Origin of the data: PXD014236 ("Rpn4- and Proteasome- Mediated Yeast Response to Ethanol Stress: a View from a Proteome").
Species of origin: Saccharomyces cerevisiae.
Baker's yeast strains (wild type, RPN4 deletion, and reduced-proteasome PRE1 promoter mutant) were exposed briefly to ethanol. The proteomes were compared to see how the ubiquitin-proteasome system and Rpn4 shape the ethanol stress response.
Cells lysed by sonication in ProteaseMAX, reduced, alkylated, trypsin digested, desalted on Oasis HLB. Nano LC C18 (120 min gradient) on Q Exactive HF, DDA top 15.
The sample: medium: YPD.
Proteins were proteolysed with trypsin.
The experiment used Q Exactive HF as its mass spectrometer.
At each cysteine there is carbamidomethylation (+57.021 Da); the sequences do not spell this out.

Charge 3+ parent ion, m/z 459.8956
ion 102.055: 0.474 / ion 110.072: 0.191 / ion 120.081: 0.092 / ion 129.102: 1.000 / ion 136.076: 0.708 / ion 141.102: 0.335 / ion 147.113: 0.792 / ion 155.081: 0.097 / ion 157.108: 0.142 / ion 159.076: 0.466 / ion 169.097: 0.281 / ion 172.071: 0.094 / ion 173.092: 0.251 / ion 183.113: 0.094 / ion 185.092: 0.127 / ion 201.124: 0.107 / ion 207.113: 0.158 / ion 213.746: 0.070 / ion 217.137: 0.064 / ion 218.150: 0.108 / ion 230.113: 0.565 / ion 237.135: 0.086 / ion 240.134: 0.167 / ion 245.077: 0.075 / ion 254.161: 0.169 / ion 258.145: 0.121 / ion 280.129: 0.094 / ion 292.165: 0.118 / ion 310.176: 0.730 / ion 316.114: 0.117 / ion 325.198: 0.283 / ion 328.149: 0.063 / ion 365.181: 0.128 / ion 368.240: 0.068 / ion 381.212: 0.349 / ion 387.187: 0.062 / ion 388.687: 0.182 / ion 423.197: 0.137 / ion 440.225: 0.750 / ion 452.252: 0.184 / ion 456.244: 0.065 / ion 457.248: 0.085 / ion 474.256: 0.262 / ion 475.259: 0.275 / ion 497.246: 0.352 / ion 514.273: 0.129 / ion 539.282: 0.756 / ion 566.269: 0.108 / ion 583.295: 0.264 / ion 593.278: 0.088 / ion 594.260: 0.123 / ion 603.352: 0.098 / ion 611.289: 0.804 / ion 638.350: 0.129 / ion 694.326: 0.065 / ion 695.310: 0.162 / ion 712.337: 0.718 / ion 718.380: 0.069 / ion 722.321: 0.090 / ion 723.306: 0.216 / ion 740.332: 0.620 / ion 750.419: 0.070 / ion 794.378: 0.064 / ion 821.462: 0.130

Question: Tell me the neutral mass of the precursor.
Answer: M = (m/z − 1.00728) × 3 = 1376.665 Da.

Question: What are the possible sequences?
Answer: RPADGNEVSAAYK (confidence 99%)

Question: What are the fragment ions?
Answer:
147.113  y1 +K
310.176  y2 +Y
381.212  y3 +A
452.252  y4 +A
539.282  y5 +S
638.350  y6 +V
254.161  b2 +RP
325.198  b3 +A
440.225  b4 +D
497.246  b5 +G
611.289  b6 +N
740.332  b7 +E
129.102  y1-H2O
292.165  y2-H2O
237.135  b2-NH3
423.197  b4-NH3
593.278  b6-H2O
594.260  b6-NH3
722.321  b7-H2O
723.306  b7-NH3
583.295  a6
712.337  a7
141.102  PA-CO internal
159.076  SA internal
169.097  PA internal
172.071  GN internal
230.113  SAA internal
240.134  VSA-H2O internal
258.145  VSA internal
387.187  EVSA internal
102.055  imm E
136.076  imm Y

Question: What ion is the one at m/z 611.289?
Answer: Peak m/z 611.289 -> b6: the first 6 residues (RPADGN), charge 1+.

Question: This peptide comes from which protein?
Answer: Transketolase 1 (TKL1, P23254), residues 500 to 512.